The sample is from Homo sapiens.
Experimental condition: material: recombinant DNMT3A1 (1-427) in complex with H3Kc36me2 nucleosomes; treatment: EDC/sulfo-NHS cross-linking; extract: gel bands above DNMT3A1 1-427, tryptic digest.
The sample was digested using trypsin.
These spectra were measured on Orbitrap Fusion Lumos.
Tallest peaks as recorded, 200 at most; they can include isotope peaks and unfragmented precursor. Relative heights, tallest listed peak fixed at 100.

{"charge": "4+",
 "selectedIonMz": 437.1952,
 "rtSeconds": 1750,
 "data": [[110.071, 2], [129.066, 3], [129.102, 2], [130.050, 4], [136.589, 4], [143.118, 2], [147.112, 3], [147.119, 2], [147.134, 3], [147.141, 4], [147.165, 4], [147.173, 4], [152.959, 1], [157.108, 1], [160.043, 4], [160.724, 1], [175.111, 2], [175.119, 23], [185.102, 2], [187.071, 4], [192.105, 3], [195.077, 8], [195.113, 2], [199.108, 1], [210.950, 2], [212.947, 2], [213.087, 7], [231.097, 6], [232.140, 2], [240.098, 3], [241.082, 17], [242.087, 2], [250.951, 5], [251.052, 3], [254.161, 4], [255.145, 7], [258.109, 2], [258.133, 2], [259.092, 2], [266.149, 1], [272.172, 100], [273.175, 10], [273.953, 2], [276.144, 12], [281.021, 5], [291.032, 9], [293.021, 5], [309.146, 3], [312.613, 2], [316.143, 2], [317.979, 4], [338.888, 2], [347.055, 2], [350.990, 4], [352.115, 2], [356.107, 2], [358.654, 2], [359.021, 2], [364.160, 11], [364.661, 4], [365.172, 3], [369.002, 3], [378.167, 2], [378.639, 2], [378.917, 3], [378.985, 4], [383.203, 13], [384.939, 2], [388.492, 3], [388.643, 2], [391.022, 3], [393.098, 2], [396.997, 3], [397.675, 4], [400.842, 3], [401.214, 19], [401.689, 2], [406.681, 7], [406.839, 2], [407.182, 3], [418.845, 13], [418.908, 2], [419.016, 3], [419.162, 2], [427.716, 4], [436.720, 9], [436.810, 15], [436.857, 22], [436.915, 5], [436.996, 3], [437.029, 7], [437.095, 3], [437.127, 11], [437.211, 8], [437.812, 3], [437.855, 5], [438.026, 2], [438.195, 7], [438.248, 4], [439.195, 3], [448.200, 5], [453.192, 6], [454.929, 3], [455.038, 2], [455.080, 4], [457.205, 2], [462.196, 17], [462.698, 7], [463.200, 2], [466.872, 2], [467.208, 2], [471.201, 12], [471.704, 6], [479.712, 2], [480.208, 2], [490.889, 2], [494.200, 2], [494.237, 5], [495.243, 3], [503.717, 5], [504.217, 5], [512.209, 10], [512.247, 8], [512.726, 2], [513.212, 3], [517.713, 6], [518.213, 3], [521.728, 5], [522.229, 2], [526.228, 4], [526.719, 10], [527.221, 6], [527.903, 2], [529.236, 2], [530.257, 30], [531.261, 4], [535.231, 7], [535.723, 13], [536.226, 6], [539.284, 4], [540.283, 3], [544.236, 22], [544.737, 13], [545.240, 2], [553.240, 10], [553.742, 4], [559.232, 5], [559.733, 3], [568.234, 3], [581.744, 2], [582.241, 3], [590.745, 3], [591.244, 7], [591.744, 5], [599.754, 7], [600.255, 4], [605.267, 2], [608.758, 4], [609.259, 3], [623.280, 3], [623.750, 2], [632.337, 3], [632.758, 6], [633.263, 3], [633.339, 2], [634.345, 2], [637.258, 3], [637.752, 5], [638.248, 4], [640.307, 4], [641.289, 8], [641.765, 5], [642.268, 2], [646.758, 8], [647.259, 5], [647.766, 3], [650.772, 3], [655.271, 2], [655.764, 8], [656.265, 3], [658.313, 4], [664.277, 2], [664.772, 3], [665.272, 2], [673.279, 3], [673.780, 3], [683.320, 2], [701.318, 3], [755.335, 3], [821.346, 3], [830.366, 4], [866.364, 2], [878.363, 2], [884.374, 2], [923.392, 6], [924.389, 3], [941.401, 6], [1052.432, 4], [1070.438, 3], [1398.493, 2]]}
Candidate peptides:
1. EEDRKDGEEQEEPR - 99%
Modifications: none; Theoretical neutral mass: 1744.7500 Da; Precursor mass error: +1.0 ppm; Source protein: DNA (cytosine-5)-methyltransferase 3A (DNMT3A, Q9Y6K1); Protein's organism: Homo sapiens
Fragment matches:
y(1) 175.12
y(2) 272.17
y(2) 2+ 136.59
y(3) 401.21
y(4) 530.26
b(2) 259.09
b(5) 658.31
b(7) 830.37
b(8) 2+ 480.21
b(10) 2+ 608.76
b(11) 2+ 673.28
y(1)-H2O 157.11
y(2)-H2O 254.16
y(2)-NH3 255.15
y(3)-H2O 383.20
y(3)-H2O 2+ 192.11
y(4)-H2O 512.25
b(2)-H2O 241.08
b(3)-H2O 356.11
b(4)-H2O 512.21
b(5)-H2O 640.31
b(5)-NH3 641.29
b(6)-H2O 755.34
b(6)-H2O 2+ 378.17
b(7)-H2O 2+ 406.68
b(8)-H2O 941.40
b(8)-H2O 2+ 471.20
b(9)-H2O 1070.44
b(9)-H2O 2+ 535.72
b(10)-H2O 2+ 599.75
b(11)-H2O 2+ 664.28
b(11)-NH3 2+ 664.77
a(2) 231.10
GE internal 187.07
EQ-H2O internal 240.10
EQ internal 258.11
b(2)-H2O isotope 242.09
y(2) isotope 273.18
b(7)-H2O 2+ isotope 407.18
b(8)-H2O 2+ isotope 471.70
b(4)-H2O isotope 513.21
y(4) isotope 531.26
b(9)-H2O 2+ isotope 536.23
b(10)-H2O 2+ isotope 600.26
b(10) 2+ isotope 609.26
b(11)-NH3 2+ isotope 665.27
b(11) 2+ isotope 673.78